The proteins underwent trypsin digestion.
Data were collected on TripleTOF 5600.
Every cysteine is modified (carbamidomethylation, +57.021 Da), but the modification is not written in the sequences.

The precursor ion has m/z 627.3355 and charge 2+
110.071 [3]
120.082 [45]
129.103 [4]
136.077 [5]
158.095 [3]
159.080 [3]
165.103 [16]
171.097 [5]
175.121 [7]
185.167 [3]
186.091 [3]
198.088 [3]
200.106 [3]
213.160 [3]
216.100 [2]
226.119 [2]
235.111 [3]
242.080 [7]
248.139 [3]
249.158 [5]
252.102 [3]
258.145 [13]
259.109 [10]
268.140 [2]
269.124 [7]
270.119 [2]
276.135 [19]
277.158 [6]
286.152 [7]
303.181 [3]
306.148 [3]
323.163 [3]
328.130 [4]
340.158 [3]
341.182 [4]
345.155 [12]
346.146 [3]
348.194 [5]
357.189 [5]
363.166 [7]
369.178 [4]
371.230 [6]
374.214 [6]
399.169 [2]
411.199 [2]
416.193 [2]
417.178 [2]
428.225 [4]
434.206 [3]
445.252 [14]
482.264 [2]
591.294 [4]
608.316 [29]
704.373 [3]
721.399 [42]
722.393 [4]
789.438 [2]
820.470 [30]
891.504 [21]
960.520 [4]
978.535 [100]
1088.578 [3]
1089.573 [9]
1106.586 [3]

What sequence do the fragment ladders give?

The precursor sits at m/z 627.3355 with charge 2+, so the neutral mass is 1252.656 Da.

y ladder, starting at 19.018 for water plus a proton, read from the C-terminus:
y1 175.121: +156.103 = R
y2 303.181: +128.060 = Q
y3 374.214: +71.033 = A
y4 445.252: +71.038 = A
y5 608.316: +163.064 = Y
y6 721.399: +113.083 = L/I
y7 820.470: +99.071 = V
y8 891.504: +71.034 = A
y9 978.535: +87.031 = S
y10 1106.586: +128.051 = Q
Between the last y ion and the whole peptide (MH+): 147.08 = F

b series, read from the N-terminus, starting from a proton (1.007):
b2 276.135: +275.128 = a gap (could be F + Q, or K + M(+15.99), in either order)
b3 363.166: +87.031 = S
b4 434.206: +71.040 = A

Assigned peptide FQSAVLYAAQR, theoretical mass 1252.656 Da. The steps do not tell L from I, so the letters chosen there are not shown by the ladders.

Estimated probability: 0.99
Assignments:
* 120.082 = imm. F
* 136.077 = imm. Y
* 158.095 = y1-NH3
* 175.121 = y1
* 185.167 = internal VL-CO
* 198.088 = internal QS-H2O
* 213.160 = internal VL
* 216.100 = internal QS
* 248.139 = a2
* 258.145 = internal SAV
* 259.109 = b2-NH3
* 276.135 = b2
* 286.152 = y2-NH3
* 303.181 = y2
* 306.148 = internal YAA
* 345.155 = b3-H2O
* 346.146 = b3-NH3
* 348.194 = internal LYA
* 357.189 = y3-NH3
* 363.166 = b3
* 371.230 = internal SAVL
* 374.214 = y3
* 416.193 = b4-H2O
* 417.178 = b4-NH3
* 428.225 = y4-NH3
* 434.206 = b4
* 445.252 = y4
* 591.294 = y5-NH3
* 608.316 = y5
* 704.373 = y6-NH3
* 721.399 = y6
* 820.470 = y7
* 891.504 = y8
* 960.520 = y9-H2O
* 978.535 = y9
* 1088.578 = y10-H2O
* 1089.573 = y10-NH3
* 1106.586 = y10